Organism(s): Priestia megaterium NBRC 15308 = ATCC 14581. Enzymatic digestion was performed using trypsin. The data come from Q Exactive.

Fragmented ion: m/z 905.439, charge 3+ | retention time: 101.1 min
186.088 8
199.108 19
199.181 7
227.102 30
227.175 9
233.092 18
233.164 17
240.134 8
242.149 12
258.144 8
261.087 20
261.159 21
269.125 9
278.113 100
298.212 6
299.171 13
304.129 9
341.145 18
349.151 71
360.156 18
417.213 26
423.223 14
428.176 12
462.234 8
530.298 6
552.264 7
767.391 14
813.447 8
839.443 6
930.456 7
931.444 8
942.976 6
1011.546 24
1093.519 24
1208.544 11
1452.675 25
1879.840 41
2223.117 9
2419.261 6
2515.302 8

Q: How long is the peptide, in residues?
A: It has 22 residues.

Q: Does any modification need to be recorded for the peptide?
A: Modifications to report: none.

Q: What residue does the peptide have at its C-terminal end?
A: Lysine (K).

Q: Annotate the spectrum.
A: 423.223 is y3; 552.264 is y4; 767.391 is y6; 930.456 is y7; 1093.519 is y8; 1208.544 is y9; 1452.675 is y11; 1879.840 is y15; 278.113 is b2; 349.151 is b3; 462.234 is b4; 258.144 is y2-H2O; 261.087 is b2-NH3; 186.088 is int(NA); 199.108 is int(PE-CO); 199.181 is int(IL-CO); 227.102 is int(PE); 227.175 is int(IL); 233.164 is int(LF-CO); 261.159 is int(LF); 298.212 is int(AIL); 299.171 is int(NAI); 341.145 is int(PEN); 360.156 is int(PFD); 428.176 is int(PENS)

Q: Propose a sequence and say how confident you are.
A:
1. YNAILFIPENSPFDYYSKEFEK 0.99

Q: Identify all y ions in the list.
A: y3, y4, y6, y7, y8, y9, y11 and y15.

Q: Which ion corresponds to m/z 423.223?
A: mz=423.223; ion=y3; description=the last 3 residues (FEK), charge 1+